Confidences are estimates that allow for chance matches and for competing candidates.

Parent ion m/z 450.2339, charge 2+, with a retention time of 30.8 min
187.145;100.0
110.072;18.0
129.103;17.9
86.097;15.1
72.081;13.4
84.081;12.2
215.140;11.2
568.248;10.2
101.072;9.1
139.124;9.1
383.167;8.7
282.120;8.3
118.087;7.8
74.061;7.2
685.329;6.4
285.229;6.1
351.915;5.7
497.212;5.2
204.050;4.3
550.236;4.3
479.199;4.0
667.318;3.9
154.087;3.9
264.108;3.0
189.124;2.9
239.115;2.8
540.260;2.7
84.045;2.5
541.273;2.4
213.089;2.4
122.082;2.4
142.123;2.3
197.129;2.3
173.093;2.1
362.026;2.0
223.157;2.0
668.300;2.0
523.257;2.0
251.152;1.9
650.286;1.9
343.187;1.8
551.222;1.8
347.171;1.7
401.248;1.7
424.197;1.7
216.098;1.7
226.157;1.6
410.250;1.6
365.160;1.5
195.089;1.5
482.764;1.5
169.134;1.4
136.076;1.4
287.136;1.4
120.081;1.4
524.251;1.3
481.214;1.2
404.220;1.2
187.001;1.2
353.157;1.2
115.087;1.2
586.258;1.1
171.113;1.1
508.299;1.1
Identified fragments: 118.087 = y1, 189.124 = y2, 404.220 = y4, 541.273 = y5, 685.329 = y7, 215.140 = b2, 171.113 = y2-H2O, 524.251 = y5-NH3, 667.318 = y7-H2O, 668.300 = y7-NH3, 197.129 = b2-H2O, 347.171 = b7-H2O++, 74.061 = a1, 187.145 = a2, 195.089 = int. GH, 216.098 = int. TN, 239.115 = int. HT, 264.108 = int. SGH-H2O, 282.120 = int. SGH, 287.136 = int. TNA, 353.157 = int. HTN, 383.167 = int. SGHT, 424.197 = int. HTNA, 72.081 = immonium V, 86.097 = immonium L/I, 110.072 = immonium H
Best candidate: TLSGHTNAV (confidence 0.99)
Modified residues: none; Elemental formula: C37H62N12O14; Precursor error: +2.7 ppm; Explained intensity: 62%; Source protein: Pleiotropic regulator 1 (PLRG1, O43660); Observed mass: 898.453 Da; Order taken from the database: T1-L2, S3-G4, T6-N7

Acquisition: The sample analysed here came from Homo sapiens. Sample conditions: extract: MHC class I immunoprecipitated peptides. Take into account that no protease digestion was applied to these peptides. Run on orbitrap.